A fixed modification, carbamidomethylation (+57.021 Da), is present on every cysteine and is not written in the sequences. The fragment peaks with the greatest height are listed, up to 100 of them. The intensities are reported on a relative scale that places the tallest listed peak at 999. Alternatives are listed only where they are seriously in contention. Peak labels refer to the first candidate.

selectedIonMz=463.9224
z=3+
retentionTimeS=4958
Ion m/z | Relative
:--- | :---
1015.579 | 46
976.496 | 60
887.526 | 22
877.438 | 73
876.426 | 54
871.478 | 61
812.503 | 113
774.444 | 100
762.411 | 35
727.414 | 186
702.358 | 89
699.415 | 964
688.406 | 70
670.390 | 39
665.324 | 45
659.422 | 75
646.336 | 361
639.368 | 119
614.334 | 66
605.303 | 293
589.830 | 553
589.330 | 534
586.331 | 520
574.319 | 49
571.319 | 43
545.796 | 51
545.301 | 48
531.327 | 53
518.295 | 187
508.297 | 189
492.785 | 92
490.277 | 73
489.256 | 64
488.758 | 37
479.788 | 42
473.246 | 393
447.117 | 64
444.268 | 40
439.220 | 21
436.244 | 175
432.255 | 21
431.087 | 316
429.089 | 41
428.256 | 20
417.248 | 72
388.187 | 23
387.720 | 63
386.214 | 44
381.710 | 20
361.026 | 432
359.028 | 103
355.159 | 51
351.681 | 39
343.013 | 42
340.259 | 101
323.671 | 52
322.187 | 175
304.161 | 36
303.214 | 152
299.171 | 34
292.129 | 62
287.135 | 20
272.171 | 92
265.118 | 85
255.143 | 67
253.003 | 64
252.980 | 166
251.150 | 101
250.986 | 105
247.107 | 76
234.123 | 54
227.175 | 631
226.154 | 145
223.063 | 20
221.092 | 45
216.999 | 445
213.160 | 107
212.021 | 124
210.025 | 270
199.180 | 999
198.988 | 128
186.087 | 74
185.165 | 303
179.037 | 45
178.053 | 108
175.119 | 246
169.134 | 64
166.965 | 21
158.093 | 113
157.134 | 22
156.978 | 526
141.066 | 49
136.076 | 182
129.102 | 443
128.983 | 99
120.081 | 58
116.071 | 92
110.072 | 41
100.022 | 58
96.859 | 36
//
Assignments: y1 +R at 175.119, y2 +E at 304.161, y3 +L at 417.248, y4 +T at 518.295, y5 +A at 589.330, y6 +V at 688.406, b2 +LH at 251.150, b3 +A at 322.187, b5 +PA at 490.277, b6 +D at 605.303, b7 +P at 702.358, b7++ at 351.681, y1-NH3 at 158.093, y2-NH3 at 287.135, y5-H2O at 571.319, y6-H2O at 670.390, immonium H at 110.072
Rank 1: LHAPADPVATLER
Reliability: very strong
Modifications: none | Calculated monoisotopic mass: 1388.7412 Da | Error: +3.0 ppm | Share of listed intensity explained: 15% | Bonds covered: 10 of 12 | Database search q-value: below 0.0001 | Species: Pseudomonas aeruginosa | Residues the ladder does not order: L1-H2, P4-A5
Further peaks fit a co-eluting peptide: IVYGALDKVKER, charge 3, m/z 464.27; its peaks: b2 at 213.160, y3 at 432.255, y4 at 531.327, y5 at 659.422, y6 at 774.444, y7 at 887.526

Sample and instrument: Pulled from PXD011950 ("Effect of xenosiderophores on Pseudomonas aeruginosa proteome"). This sample is of Pseudomonas aeruginosa PAO1 origin. The sample: strain: PAO1; material: cell lysate; medium: iron-starvation medium. Proteolytic enzyme: trypsin. The measurements were made on Q Exactive.